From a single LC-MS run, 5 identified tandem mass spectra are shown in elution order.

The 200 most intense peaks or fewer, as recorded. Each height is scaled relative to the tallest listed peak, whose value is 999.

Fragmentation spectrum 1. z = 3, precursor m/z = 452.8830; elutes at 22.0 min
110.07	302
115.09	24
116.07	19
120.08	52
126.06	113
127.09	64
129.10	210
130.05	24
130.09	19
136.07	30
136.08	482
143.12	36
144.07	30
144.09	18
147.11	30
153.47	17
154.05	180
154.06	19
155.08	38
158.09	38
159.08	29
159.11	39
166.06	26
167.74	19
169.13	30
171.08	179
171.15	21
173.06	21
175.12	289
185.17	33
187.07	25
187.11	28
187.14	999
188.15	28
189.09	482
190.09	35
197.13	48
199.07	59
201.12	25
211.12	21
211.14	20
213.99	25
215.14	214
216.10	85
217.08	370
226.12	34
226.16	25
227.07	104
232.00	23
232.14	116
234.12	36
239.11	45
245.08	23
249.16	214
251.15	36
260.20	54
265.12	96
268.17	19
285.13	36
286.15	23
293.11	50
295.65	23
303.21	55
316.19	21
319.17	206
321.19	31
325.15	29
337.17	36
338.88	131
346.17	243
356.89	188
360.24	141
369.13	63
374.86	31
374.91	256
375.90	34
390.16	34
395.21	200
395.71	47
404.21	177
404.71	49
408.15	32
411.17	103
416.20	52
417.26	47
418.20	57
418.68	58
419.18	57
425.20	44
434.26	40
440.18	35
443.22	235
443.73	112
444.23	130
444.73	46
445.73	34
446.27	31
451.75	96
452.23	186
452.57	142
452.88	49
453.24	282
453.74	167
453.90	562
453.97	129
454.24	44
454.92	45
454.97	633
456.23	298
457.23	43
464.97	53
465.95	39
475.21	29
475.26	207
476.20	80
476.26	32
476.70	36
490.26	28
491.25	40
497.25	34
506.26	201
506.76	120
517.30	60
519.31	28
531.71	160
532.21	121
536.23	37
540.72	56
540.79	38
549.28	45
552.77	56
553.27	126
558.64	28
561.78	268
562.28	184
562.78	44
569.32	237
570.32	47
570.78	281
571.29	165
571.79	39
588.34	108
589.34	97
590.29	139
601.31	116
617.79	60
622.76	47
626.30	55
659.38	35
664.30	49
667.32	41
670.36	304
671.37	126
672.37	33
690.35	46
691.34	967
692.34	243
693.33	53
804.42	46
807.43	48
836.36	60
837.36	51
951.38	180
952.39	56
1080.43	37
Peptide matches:
1. SEEGFHTIHSGR, probability 99%
Mass error: +3.9 ppm
What each peak is:
110.07  immonium H
120.08  immonium F
158.09  y1-NH3
175.12  y1
189.09  a2
190.09  a2 isotope
199.07  b2-H2O
217.08  b2
232.14  y2
319.17  y3
395.21  y7-H2O^2
395.71  y7-H2O^2 isotope
404.21  y7^2
404.71  y7^2 isotope
452.88  precursor^3
456.23  y4
457.23  y4 isotope
497.25  y9-H2O^2
506.26  y9^2
506.76  y9^2 isotope
561.78  y10-H2O^2
562.28  y10-H2O^2 isotope
562.78  y10-H2O^2 2nd isotope
569.32  y5
570.32  y5 isotope
570.78  y10^2
571.29  y10^2 isotope
571.79  y10^2 2nd isotope
626.30  y11-H2O^2
670.36  y6
671.37  y6 isotope
672.37  y6 2nd isotope

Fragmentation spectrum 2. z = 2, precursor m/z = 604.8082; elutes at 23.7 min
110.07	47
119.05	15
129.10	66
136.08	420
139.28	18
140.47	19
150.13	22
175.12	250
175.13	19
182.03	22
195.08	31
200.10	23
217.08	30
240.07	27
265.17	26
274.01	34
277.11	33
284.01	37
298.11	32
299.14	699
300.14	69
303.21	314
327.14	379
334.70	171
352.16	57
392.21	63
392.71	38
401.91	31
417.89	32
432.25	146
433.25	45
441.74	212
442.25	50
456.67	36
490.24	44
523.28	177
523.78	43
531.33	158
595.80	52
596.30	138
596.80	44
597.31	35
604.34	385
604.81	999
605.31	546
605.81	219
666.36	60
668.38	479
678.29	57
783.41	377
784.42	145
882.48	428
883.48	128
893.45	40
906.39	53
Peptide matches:
1. YYVDHVEKR, probability 99%
Mass error: +2.7 ppm
What each peak is:
110.07  immonium H
136.08  immonium Y
175.12  y1
299.14  a2
300.14  a2 isotope
303.21  y2
327.14  b2
334.70  y5^2
352.16  internal-VDH
392.21  y6^2
392.71  y6^2 isotope
432.25  y3
441.74  y7^2
442.25  y7^2 isotope
523.28  y8^2
523.78  y8^2 isotope
531.33  y4
595.80  precursor-H2O^2
596.30  precursor-NH3^2
596.80  precursor-NH3^2 isotope
597.31  precursor-NH3^2 2nd isotope
604.81  precursor^2
605.31  precursor^2 isotope
605.81  precursor^2 2nd isotope
668.38  y5
678.29  b5
783.41  y6
784.42  y6 isotope
882.48  y7
883.48  y7 isotope
906.39  b7

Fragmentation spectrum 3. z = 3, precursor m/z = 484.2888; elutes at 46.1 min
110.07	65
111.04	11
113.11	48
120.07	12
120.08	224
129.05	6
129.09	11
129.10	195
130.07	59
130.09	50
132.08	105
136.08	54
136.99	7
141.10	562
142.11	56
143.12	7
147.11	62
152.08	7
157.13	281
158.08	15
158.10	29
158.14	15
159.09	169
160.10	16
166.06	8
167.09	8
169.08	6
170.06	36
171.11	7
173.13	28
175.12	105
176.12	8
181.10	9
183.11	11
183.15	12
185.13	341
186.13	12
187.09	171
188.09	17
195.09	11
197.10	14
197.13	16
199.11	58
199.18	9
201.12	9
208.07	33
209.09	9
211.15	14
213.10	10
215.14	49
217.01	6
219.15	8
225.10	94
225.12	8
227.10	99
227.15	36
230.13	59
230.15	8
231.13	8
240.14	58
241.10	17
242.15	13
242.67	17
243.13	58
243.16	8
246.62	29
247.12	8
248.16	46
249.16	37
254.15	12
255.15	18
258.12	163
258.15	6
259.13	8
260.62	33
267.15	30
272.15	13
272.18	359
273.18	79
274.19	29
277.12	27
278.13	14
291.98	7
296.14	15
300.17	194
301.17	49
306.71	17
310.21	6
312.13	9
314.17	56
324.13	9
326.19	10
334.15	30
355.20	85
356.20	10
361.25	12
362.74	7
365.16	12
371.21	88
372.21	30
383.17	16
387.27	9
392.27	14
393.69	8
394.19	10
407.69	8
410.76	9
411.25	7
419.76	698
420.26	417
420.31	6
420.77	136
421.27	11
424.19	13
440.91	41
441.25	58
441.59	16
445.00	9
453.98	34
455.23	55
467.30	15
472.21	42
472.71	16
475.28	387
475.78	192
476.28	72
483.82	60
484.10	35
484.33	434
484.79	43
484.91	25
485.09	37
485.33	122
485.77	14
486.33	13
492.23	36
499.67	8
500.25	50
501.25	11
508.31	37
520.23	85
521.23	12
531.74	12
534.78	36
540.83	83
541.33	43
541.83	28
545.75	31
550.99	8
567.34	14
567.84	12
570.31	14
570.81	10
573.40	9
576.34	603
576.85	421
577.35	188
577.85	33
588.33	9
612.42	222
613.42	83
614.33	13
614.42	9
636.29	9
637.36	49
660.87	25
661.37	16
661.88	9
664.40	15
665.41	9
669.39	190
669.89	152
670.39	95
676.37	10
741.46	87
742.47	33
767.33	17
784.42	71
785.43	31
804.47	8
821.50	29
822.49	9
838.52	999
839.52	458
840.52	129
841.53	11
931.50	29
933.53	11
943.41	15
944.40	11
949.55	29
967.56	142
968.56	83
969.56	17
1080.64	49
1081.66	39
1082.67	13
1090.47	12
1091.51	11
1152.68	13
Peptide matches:
1. LWALEPEKPLVR, probability 99%
Mass error: +7.0 ppm
What each peak is:
157.13  internal-AL-CO
158.14  internal-AL-CO isotope
159.09  immonium W
160.10  immonium W isotope
175.12  y1
176.12  y1 isotope
183.15  internal-PL-CO
185.13  internal-AL
186.13  internal-AL isotope
199.11  internal-EP-CO
209.09  internal-EP-H2O
211.15  internal-PL
215.14  internal-LE-CO
227.10  internal-EP
230.13  internal-WA-CO
230.15  internal-EK-CO
231.13  internal-WA-CO isotope
240.14  internal-EK-H2O
242.67  y4^2
243.13  internal-LE
258.12  internal-WA
258.15  internal-EK
259.13  internal-WA isotope
272.18  a2
273.18  a2 isotope
274.19  a2 2nd isotope
300.17  b2
301.17  b2 isotope
306.71  y5^2
310.21  internal-PLV
314.17  internal-ALE
355.20  internal-PEK
356.20  internal-PEK isotope
371.21  b3
372.21  b3 isotope
387.27  y3
410.76  y7-H2O^2
411.25  y7-H2O^2 isotope
419.76  y7^2
420.26  y7^2 isotope
420.77  y7^2 2nd isotope
421.27  y7^2 3rd isotope
467.30  y4-NH3
475.28  y8-H2O^2
475.78  y8-H2O^2 isotope
476.28  y8-H2O^2 2nd isotope
500.25  internal-WALE
501.25  internal-WALE isotope
540.83  y9^2
541.33  y9^2 isotope
541.83  y9^2 2nd isotope
567.34  y10-H2O^2
567.84  y10-H2O^2 isotope
576.34  y10^2
576.85  y10^2 isotope
577.35  y10^2 2nd isotope
577.85  y10^2 3rd isotope
612.42  y5
613.42  y5 isotope
660.87  y11-NH3^2
661.37  y11-NH3^2 isotope
661.88  y11-NH3^2 2nd isotope
664.40  internal-PEKPLV
665.41  internal-PEKPLV isotope
669.39  y11^2
669.89  y11^2 isotope
670.39  y11^2 2nd isotope
741.46  y6
742.47  y6 isotope
821.50  y7-NH3
822.49  y7-NH3 isotope
838.52  y7
839.52  y7 isotope
840.52  y7 2nd isotope
841.53  y7 3rd isotope
949.55  y8-H2O
967.56  y8
968.56  y8 isotope
969.56  y8 2nd isotope
1080.64  y9

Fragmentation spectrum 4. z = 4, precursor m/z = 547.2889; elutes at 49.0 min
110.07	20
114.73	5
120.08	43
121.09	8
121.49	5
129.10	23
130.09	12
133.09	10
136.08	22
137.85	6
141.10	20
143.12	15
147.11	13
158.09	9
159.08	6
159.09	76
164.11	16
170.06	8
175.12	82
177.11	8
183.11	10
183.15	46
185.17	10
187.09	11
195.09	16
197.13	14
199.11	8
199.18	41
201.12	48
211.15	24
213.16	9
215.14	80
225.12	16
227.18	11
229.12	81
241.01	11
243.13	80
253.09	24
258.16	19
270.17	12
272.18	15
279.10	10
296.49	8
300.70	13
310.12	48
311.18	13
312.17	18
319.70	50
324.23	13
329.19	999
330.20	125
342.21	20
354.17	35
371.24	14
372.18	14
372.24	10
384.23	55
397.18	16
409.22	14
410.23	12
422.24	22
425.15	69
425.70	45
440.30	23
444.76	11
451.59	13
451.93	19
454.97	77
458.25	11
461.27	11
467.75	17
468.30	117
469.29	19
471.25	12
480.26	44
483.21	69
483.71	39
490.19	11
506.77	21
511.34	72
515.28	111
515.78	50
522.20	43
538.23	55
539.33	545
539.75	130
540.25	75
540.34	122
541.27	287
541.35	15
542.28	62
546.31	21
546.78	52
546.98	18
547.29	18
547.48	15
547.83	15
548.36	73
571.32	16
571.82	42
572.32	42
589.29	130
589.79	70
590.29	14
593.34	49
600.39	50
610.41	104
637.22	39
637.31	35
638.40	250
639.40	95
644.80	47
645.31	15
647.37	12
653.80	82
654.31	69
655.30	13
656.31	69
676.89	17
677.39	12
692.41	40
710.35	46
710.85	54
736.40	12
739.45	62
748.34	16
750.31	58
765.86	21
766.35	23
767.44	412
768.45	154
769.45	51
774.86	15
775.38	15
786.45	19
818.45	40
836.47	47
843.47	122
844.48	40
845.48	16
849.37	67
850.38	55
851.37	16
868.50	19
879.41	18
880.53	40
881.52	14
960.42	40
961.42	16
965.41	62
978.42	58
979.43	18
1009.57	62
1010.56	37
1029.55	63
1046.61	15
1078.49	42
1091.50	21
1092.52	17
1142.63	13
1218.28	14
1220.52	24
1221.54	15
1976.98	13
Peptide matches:
1. RTPLAVELEVLDGHDPDPGR, probability 99%
Mass error: +6.3 ppm
What each peak is:
110.07  immonium H
158.09  y1-NH3
175.12  y1
183.15  internal-PL-CO
185.17  internal-VL-CO
195.09  internal-GH
199.11  internal-TP
201.12  internal-VE-CO
211.15  internal-PL
213.16  internal-VL
229.12  internal-VE
253.09  internal-HD
258.16  b2
270.17  b5^2
310.12  internal-DGH
311.18  y3-H2O
312.17  y3-NH3
319.70  b6^2
329.19  y3
330.20  y3 isotope
342.21  internal-VEL
354.17  internal-ELE-H2O
372.18  internal-ELE
384.23  b7^2
397.18  y7^2
425.70  y8^2
440.30  a4
468.30  b4
469.29  b4 isotope
483.21  y9^2
483.71  y9^2 isotope
511.34  a5
539.33  b5
539.75  y10^2
540.25  y10^2 isotope
540.34  b5 isotope
541.27  y5
542.28  y5 isotope
589.29  y11^2
589.79  y11^2 isotope
590.29  y11^2 2nd isotope
610.41  a6
638.40  b6
639.40  b6 isotope
644.80  y12-H2O^2
645.31  y12-H2O^2 isotope
653.80  y12^2
654.31  y12^2 isotope
656.31  y6
710.35  y13^2
710.85  y13^2 isotope
739.45  a7
765.86  y14-H2O^2
766.35  y14-NH3^2
767.44  b7
768.45  b7 isotope
769.45  b7 2nd isotope
774.86  y14^2
850.38  y8
880.53  b8
965.41  y9
1009.57  b9
1078.49  y10

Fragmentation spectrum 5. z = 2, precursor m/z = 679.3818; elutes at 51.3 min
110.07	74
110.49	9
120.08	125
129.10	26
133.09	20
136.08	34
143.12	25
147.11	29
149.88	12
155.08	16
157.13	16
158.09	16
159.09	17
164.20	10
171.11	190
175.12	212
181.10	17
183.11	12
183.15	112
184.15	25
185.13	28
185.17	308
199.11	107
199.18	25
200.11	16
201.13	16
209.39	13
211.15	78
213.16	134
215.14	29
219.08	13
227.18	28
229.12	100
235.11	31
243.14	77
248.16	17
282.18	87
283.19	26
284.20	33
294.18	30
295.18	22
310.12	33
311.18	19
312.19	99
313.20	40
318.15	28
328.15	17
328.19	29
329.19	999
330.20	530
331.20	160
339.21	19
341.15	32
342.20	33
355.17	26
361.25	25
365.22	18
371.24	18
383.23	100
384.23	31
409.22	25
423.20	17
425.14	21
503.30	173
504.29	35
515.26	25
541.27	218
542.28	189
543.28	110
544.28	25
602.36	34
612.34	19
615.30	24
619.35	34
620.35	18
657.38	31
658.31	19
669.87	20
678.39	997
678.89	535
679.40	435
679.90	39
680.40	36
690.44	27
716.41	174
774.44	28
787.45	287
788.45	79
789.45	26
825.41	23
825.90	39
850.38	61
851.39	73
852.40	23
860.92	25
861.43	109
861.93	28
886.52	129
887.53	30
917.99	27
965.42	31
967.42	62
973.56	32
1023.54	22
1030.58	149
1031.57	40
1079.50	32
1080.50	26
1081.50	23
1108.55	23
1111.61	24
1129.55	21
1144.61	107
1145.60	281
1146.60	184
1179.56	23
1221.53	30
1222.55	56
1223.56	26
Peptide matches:
1. VIN(deam)GSVANVGGTLR, probability 99%
Mass error: +9.5 ppm
What each peak is:
158.09  y1-NH3
175.12  y1
185.17  a2
213.16  b2
328.19  b3
371.24  y3-H2O
503.30  y5
504.29  y5 isotope
602.36  y6
716.41  y7
787.45  y8
788.45  y8 isotope
789.45  y8 2nd isotope
886.52  y9
973.56  y10
1030.58  y11
1031.57  y11 isotope
1145.60  y12
1146.60  y12 isotope

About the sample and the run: Taxon: Homo sapiens. Fragmentation mode: HCD.